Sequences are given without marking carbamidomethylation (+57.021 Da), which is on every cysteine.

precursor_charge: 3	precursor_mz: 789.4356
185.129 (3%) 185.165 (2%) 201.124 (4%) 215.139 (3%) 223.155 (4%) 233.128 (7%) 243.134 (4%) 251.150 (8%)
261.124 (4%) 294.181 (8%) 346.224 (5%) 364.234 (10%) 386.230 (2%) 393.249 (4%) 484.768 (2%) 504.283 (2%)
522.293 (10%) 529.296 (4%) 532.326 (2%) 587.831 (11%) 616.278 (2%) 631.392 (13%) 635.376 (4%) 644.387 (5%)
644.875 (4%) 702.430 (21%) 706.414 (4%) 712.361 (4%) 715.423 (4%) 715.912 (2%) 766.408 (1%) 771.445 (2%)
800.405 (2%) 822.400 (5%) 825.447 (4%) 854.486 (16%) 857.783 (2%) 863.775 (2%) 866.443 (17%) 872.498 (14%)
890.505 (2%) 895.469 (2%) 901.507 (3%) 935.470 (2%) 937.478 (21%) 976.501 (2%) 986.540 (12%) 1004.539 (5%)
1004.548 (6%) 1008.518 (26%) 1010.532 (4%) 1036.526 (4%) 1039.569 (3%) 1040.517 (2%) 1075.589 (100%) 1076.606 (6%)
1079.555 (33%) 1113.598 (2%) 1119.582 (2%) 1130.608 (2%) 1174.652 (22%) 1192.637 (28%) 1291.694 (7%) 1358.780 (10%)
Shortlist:
#1 HIIPAVASTNAVIAAACALEVFK [confident]
Theoretical neutral mass: 2365.2828 Da; Cleavages seen: 18 of 22; Taxon: Nematostella vectensis; Measured neutral mass: 2365.285 Da; Order not shown by the fragments: H1-I2, P4-A5, S8-T9, F22-K23
Fragment ions: 185.129: int IA, 215.139: int LE-CO, 223.155: a2+, 243.134: int LE, 251.150: b2+, 294.181: y2+, 346.224: b3-H2O+, 364.234: b3+, 386.230: b8-H2O++, 393.249: y3+, 504.283: y4-H2O+, 522.293: y4+, 529.296: b11-H2O++, 532.326: b5+, 587.831: b12++, 631.392: b6+, 635.376: y5+, 702.430: b7+, 706.414: y6+, 771.445: b8-H2O+, 866.443: y7+, 872.498: b9-H2O+, 890.505: b9+, 937.478: y8+, 986.540: b10-H2O+, 1004.548: b10+, 1008.518: y9+, 1075.589: b11+, 1079.555: y10+, 1174.652: b12+, 1192.637: y11+, 1358.780: b14+

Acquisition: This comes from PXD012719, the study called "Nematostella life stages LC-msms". The sample originates from Nematostella vectensis. The peptides come from proteins digested with trypsin. Note that the instrument was Q Exactive. Where isotope peaks gave a fragment's charge, it was converted to its singly charged m/z.